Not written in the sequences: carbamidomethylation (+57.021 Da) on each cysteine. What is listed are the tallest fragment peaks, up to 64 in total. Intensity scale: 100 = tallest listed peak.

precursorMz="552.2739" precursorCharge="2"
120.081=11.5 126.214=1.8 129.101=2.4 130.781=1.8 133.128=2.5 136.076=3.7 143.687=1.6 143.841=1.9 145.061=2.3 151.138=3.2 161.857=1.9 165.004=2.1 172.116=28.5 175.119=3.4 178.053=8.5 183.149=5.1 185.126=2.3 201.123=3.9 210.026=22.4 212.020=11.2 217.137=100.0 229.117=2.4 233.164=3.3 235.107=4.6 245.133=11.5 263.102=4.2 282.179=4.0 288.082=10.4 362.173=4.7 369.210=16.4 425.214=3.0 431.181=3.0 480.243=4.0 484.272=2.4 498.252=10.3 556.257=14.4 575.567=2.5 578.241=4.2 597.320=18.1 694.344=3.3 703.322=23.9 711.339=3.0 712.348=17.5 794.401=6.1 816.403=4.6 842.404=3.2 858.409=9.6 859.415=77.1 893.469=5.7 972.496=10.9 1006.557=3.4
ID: MIFDVESMK[Label:2H(4)]
Confidence: almost certain
Formula: C48H74[2H]4N10O15S2
Mass error: -0.7 ppm
Bonds covered: 8 of 8
Source protein: Poly [ADP-ribose] polymerase 1 (PARP1, P09874)
Residues: 675-683
Residues whose order the peaks leave open: none
Peak assignments: 151.138 y1+ +K[Label:2H(4)], 282.179 y2+ +M, 369.210 y3+ +S, 498.252 y4+ +E, 597.320 y5+ +V, 712.348 y6+ +D, 859.415 y7+ +F, 972.496 y8+ +I, 245.133 b2+ +MI, 133.128 y1-H2O+, 480.243 y4-H2O+, 217.137 a2+, 201.123 internal-VE-CO, 229.117 internal-VE, 235.107 internal-FD-CO, 263.102 internal-FD, 362.173 internal-FDV, 120.081 imm. F

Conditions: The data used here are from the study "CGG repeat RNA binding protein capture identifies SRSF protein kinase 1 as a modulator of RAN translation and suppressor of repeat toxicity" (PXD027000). Organism of origin: Homo sapiens. Recorded for this sample: strain: HEK293T; material: cells; extract: FLAG pull-down of PP7-tagged RNA. Protease used: trypsin. Recorded with HCD fragmentation (instrument: Orbitrap Fusion).